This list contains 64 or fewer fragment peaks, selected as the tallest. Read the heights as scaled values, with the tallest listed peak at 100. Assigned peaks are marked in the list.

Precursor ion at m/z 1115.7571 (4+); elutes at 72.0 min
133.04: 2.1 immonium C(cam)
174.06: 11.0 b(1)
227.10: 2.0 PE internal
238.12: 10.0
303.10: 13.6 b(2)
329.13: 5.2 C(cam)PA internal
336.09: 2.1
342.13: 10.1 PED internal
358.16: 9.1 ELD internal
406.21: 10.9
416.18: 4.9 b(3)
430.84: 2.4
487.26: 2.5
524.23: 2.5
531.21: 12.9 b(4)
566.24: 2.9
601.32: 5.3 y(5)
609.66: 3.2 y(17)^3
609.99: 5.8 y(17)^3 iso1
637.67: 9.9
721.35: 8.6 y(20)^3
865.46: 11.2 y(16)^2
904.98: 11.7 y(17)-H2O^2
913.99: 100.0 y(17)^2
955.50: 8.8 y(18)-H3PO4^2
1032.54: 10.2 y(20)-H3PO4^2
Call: (ac)-MELDLS(ph)PPHLSSSPEDLC(cam)PAPGT(ph)PPGTPRPPDTPLPEEVK
Conf.: less likely
Runners-up: (ac)-MELDLSPPHLSSS(ph)PEDLC(cam)PAPGT(ph)PPGTPRPPDTPLPEEVK - less likely; (ac)-MELDLS(ph)PPHLSSS(ph)PEDLC(cam)PAPGTPPGTPRPPDTPLPEEVK - less likely
Same sequence; the site is what is uncertain.
Observed mass: 4458.999 Da

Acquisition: The specimen is from Homo sapiens. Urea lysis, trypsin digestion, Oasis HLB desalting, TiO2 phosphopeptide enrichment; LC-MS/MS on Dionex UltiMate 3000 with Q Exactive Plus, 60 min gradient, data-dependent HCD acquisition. The digestion used trypsin. Mass spectrometer used: Q Exactive Plus.